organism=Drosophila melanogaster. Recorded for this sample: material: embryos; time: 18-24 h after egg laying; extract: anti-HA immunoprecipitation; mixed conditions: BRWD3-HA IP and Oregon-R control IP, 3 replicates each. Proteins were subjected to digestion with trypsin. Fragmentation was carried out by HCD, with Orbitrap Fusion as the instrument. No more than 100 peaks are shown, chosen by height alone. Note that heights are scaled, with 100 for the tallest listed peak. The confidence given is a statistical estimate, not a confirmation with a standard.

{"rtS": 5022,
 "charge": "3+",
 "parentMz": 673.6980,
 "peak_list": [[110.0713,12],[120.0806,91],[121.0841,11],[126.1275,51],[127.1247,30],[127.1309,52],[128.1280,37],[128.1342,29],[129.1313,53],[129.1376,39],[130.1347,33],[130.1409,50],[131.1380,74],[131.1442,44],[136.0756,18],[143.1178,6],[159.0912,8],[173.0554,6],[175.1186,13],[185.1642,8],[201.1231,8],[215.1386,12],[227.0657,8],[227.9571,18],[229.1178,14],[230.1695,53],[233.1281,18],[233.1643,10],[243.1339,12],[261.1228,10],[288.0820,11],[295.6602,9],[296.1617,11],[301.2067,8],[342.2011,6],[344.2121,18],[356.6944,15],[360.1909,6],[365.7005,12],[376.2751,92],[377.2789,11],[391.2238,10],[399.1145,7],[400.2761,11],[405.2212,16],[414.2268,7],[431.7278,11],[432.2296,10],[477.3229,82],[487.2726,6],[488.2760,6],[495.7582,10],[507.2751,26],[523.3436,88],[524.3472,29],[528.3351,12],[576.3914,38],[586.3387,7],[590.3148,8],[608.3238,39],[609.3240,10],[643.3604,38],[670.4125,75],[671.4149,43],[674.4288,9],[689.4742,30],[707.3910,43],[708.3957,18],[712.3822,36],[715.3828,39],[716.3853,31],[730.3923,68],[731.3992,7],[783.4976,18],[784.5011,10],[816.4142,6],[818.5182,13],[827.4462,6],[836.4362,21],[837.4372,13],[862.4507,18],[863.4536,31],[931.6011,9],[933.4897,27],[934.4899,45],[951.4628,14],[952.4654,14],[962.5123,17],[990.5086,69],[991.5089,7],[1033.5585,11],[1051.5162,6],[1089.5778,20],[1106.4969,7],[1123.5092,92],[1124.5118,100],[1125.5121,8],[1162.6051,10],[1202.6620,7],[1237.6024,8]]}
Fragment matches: 376.2751 (y1 +K(tmt)), 523.3436 (y2 +F), 670.4125 (y3 +F), 783.4976 (y4 +I), 344.2121 (b1 +(tmt)-N), 507.2751 (b2 +Y), 608.3238 (b3 +T), 707.3910 (b4 +V), 836.4362 (b5 +E), 951.4628 (b6 +D), 1123.5092 (b8 +GD), 590.3148 (b3-H2O), 288.0820 (internal DGD), 342.2011 (internal DII), 120.0806 (immonium F), 136.0756 (immonium Y), 230.1695 (tag ion), 126.1275 (reporter), 127.1247 (reporter), 127.1309 (reporter), 128.1280 (reporter), 128.1342 (reporter), 129.1313 (reporter), 129.1376 (reporter), 130.1347 (reporter), 130.1409 (reporter), 131.1380 (reporter), 131.1442 (reporter), 121.0841 (immonium F iso1), 377.2789 (y1 iso1), 524.3472 (y2 iso1), 609.3240 (b3 iso1), 671.4149 (y3 iso1), 708.3957 (b4 iso1), 784.5011 (y4 iso1), 837.4372 (b5 iso1), 952.4654 (b6 iso1), 1124.5118 (b8 iso1), 1125.5121 (b8 iso2)
First choice: (tmt)-NYTVEDGDIIFFK(tmt) (99%)
Formula: C89[13C]8H145N17[15N]2O27; Bonds covered: 11 of 12; Residues whose order the peaks leave open: G7-D8